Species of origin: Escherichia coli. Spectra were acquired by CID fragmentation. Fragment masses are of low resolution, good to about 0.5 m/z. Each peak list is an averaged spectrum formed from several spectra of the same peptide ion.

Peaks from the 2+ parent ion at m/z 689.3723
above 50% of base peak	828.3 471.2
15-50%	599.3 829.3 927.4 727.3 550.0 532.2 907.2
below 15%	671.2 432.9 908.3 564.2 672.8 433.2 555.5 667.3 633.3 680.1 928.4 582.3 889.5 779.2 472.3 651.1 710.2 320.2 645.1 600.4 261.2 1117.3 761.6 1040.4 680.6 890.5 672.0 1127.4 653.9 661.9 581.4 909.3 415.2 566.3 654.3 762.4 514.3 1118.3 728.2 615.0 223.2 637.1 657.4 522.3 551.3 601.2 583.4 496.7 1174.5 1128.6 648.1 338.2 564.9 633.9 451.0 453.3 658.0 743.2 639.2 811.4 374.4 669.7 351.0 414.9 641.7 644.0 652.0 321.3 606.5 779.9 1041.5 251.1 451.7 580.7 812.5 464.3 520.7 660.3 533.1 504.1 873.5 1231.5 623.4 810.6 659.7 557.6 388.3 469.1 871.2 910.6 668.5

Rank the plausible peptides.
1. SYSLVTQQPLGGK - 99%

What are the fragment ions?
{"471.2": "y5", "599.3": "y6", "727.3": "y7", "828.3": "y8", "927.4": "y9", "1040.4": "y10", "564.2": "y11^2+", "251.1": "b2", "451.0": "b4", "550.0": "b5", "651.1": "b6", "779.2": "b7", "907.2": "b8", "1117.3": "b10", "1174.5": "b11", "1231.5": "b12", "582.3": "y6-17", "710.2": "y7-17", "432.9": "b4-18", "532.2": "b5-18", "633.3": "b6-18", "680.1": "precursor-18^2+", "472.3": "y5 iso1", "533.1": "b5-18 iso1", "583.4": "y6-17 iso1", "600.4": "y6 iso1", "652.0": "b6 iso1", "728.2": "y7 iso1", "829.3": "y8 iso1", "908.3": "b8 iso1", "928.4": "y9 iso1", "1041.5": "y10 iso1", "1118.3": "b10 iso1"}

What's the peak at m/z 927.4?
That's y9 at m/z 927.4, in other words the last 9 residues (VTQQPLGGK), charge 1+.

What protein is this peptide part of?
DNA-directed RNA polymerase subunit beta (rpoB, P0A8V2), residues 1250 to 1262.

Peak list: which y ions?
y5, y6, y7, y8, y9, y10 and y11.

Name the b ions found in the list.
b2, b4, b5, b6, b7, b8, b10, b11 and b12.